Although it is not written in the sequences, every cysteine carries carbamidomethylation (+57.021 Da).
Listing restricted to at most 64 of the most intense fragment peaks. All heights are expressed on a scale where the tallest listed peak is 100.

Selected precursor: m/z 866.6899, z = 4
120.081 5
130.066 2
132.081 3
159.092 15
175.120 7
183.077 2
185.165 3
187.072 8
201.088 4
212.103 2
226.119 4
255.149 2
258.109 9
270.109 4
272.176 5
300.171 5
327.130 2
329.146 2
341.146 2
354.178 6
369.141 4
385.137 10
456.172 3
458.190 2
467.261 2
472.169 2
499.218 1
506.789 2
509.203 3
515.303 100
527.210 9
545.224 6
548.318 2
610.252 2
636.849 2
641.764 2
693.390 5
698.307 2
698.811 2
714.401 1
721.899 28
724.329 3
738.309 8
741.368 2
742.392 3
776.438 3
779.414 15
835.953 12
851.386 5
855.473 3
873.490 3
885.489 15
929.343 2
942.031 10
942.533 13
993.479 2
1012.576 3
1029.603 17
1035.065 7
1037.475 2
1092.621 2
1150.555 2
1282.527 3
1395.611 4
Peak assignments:
imm. F	120.081
imm. W	159.092
y1	175.120
b2-H2O	183.077
int(GE)	187.072
b2	201.088
int(PQ)	226.119
b3	258.109
int(PGD)	270.109
int(LW-CO)	272.176
int(LW)	300.171
int(AGEA)	329.146
int(DPQ)	341.146
int(PQQ)	354.178
b4-H2O	369.141
int(PGDD)	385.137
int(DDPQ)	456.172
b5	458.190
int(PQQL)	467.261
y9-NH3++	506.789
y9++	515.303
b6-H2O	527.210
b6	545.224
int(PGDDPQ)	610.252
y11++	636.849
y12++	693.390
y13++	721.899
y7	776.438
y14++	779.414
y15++	835.953
y16++	885.489
b10	929.343
y17++	942.031
y17++ isotope	942.533
y9-NH3	1012.576
y9	1029.603
y18++	1035.065
b13	1282.527
b14	1395.611
Peptide: EAGEASPGDDPQQLWLVLDGIQDPRNFGAVLR - 0.99
PTMs: none; Elemental formula: C152H235N43O50; Error: +4.0 ppm; Bonds covered: 17 of 31; Organism: Homo sapiens; Neutral mass: 3462.730 Da; Order not fixed by the main ion series: E1-A2, E4-A5, P7-D10, P11-Q13, Q22-D23, P24-R25, N26-L31

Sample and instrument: In terms of species, the sample is from Homo sapiens. Digestion: trypsin. Which fragmentation method? HCD.